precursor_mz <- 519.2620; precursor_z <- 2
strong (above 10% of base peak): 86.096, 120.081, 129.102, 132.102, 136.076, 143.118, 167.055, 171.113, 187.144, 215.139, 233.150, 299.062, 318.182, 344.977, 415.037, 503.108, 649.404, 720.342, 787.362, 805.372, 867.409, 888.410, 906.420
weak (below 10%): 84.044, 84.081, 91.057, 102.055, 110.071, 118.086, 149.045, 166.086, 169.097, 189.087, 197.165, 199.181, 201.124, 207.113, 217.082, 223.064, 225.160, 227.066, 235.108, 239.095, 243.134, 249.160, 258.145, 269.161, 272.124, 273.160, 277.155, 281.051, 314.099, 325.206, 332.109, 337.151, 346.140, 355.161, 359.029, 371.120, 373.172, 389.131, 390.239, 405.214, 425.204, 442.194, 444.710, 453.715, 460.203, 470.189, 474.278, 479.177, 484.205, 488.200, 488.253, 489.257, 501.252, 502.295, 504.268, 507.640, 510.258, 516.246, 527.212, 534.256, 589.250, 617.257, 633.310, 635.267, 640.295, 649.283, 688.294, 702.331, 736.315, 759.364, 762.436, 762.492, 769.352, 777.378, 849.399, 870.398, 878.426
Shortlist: {"GLFSEDGVTL": 0.99}
PTMs: none
Molecular formula: C46H72N10O17
Precursor error: +1.7 ppm
Bonds covered: 7 of 9
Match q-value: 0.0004
Source protein: Serine/threonine-protein phosphatase 5 (PPP5C, P53041)
Location: 354-363
Taxon: Homo sapiens
Observed mass: 1036.509 Da
Peak annotations: y2 (233.150), Imm-L/I (86.096), y1 (132.102), Imm-F (120.081), a2 (143.118), b9 (906.420), b8 (805.372), b8-H2O (787.362), b2 (171.113), b9-H2O (888.410), b3 (318.182), y7 (720.342), y8 (867.409), y2-H2O (215.139), a8 (777.378), prec-H2O^2+ (510.258), y5 (504.268), b5-H2O (516.246), internal SE (217.082), b5 (534.256), y8-H2O (849.399), internal FS (235.108), b4 (405.214), y7-H2O (702.331), internal DGV (272.124), internal DGVT (373.172), b6 (649.283), y6 (633.310), internal SED (332.109), Imm-E-H2O (84.044), internal FSED (479.177), b7-H2O (688.294), Imm-E (102.055), internal VT (201.124), internal FS-CO (207.113), internal GVT (258.145), internal SEDG (389.131), a9 (878.426), internal SE-CO (189.087), internal SED-H2O (314.099)

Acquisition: The sample under study is from Homo sapiens. Recorded for this sample: run type: fraction series; strain: SK-N-MC expressing HLA-A*02:01; material: cells; health: Ewing sarcoma; treatment: interferon gamma; dose: 100 IU/mL; time: 24 h; extract: HLA class I peptides (bb7.2 immunoprecipitation); fraction: 8. No digest: the peptides were measured without adding a protease. Mass spectrometer Orbitrap Fusion, fragmentation HCD.